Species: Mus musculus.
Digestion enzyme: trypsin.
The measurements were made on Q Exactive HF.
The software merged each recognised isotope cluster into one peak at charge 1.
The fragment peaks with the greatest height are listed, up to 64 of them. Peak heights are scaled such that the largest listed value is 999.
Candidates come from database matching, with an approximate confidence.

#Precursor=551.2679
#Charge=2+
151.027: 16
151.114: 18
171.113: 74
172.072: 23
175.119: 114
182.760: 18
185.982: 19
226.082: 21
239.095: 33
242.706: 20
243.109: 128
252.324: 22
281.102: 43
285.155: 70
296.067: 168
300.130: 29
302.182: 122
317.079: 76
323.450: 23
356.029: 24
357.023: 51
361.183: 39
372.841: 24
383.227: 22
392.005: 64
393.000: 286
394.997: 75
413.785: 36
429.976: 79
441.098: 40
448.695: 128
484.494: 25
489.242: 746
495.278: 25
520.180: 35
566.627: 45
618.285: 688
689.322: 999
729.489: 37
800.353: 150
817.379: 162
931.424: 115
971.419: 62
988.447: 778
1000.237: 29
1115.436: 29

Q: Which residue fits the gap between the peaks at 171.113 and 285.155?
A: The gap is 114.042, which matches asparagine (N), residue mass 114.043.

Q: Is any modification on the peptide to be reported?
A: None to report.

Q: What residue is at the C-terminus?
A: Arginine, symbol R.

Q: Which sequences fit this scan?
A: IGNQAEGAGER [secure]

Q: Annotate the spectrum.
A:
b2: 171.113
internal GN: 172.072
y1: 175.119
internal NQ: 243.109
b3: 285.155
internal GNQ: 300.130
y3: 361.183
y5: 489.242
y6: 618.285
y7: 689.322
y8-NH3: 800.353
y8: 817.379
y9: 931.424
y10-NH3: 971.419
y10: 988.447

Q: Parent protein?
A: Poly(rC)-binding protein 4 (Pcbp4, P57724), residues 277 to 287.

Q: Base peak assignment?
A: You are looking at y7 at m/z 689.322, which corresponds to the last 7 residues (AEGAGER), charge 1+.